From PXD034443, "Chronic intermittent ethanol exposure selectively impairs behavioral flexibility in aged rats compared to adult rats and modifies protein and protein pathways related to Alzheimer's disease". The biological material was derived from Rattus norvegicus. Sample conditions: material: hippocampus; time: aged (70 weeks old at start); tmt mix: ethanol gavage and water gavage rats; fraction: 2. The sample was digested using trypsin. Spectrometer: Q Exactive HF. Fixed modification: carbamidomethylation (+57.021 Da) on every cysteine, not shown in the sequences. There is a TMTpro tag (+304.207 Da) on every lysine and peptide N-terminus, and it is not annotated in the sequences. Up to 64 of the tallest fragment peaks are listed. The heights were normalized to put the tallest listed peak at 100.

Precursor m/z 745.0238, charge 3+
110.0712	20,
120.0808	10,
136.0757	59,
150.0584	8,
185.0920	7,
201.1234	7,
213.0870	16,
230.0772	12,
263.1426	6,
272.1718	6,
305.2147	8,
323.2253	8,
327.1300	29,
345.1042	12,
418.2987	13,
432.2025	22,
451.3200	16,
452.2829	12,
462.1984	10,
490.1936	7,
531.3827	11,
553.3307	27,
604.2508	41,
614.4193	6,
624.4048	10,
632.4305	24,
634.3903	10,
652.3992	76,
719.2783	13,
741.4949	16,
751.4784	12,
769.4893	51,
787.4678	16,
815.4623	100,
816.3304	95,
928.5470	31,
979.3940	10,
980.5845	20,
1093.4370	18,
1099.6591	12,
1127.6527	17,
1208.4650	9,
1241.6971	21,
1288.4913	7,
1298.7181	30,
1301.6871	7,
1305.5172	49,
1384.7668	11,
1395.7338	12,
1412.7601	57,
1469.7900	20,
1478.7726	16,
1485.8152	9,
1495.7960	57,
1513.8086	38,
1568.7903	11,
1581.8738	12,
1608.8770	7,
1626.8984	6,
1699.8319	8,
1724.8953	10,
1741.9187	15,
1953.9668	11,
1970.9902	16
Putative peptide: FTVYIPDNYPDGDCPR
Confidence in the match: firm, 99%
Competing matches: none
Monoisotopic mass: 2232.0482 Da | Organism: Rattus norvegicus
Peaks accounted for:
272.1718: y(2)
432.2025: y(3)
604.2508: y(5)
719.2783: y(6)
816.3304: y(7)
979.3940: y(8)
1093.4370: y(9)
1208.4650: y(10)
1305.5172: y(11)
452.2829: b(1)
553.3307: b(2)
652.3992: b(3)
815.4623: b(4)
928.5470: b(5)
1288.4913: y(11)-NH3
634.3903: b(3)-H2O
624.4048: a(3)
787.4678: a(4)
185.0920: int PD-CO
201.1234: int TV
213.0870: int PD
230.0772: int DN
327.1300: int PDN
490.1936: int PDNY
120.0808: immonium F
136.0757: immonium Y
305.2147: whole tag